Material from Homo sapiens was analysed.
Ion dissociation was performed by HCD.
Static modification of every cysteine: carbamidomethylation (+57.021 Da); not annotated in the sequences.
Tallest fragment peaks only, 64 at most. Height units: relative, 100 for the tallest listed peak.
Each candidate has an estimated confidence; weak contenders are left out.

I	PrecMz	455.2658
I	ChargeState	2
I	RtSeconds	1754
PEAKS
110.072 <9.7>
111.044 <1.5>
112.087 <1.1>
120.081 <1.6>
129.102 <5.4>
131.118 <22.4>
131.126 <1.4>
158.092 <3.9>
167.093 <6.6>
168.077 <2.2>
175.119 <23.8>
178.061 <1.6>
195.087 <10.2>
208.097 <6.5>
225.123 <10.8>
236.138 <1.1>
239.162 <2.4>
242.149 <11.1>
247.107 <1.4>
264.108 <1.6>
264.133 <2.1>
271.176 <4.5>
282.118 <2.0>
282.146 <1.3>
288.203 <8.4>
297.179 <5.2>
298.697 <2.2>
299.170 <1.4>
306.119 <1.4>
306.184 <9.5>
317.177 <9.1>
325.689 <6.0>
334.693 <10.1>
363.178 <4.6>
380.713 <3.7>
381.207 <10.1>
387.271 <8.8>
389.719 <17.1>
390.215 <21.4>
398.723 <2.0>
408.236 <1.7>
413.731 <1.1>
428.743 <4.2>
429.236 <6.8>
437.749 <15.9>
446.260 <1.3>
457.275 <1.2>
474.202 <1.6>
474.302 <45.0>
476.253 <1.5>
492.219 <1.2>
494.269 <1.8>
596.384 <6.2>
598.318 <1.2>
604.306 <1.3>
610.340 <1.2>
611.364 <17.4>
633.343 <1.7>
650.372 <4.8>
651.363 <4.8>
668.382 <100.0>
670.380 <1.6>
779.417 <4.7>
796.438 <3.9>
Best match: LQGHSVIR
Chance of being right: 0.99
Other possibilities: -
PTMs: none; Molecular formula: C39H68N14O11; Calculated mass: 908.5192 Da; Error: -2.4 ppm; Measured neutral mass: 908.517 Da
Peak annotations: 175.12 = y1, 288.20 = y2, 387.27 = y3, 474.30 = y4, 611.36 = y5, 306.18 = y5(2+), 668.38 = y6, 334.69 = y6(2+), 796.44 = y7, 398.72 = y7(2+), 242.15 = b2, 299.17 = b3, 158.09 = y1-NH3, 457.28 = y4-NH3, 297.18 = y5-H2O(2+), 650.37 = y6-H2O, 325.69 = y6-H2O(2+), 779.42 = y7-NH3, 389.72 = y7-H2O(2+), 390.22 = y7-NH3(2+), 225.12 = b2-NH3, 282.15 = b3-NH3, 271.18 = a3, 446.26 = precursor-H2O(2+), 167.09 = int(GH-CO), 195.09 = int(GH), 264.11 = int(GHS-H2O), 282.12 = int(GHS), 110.07 = Imm-H, 112.09 = Imm-R-NH3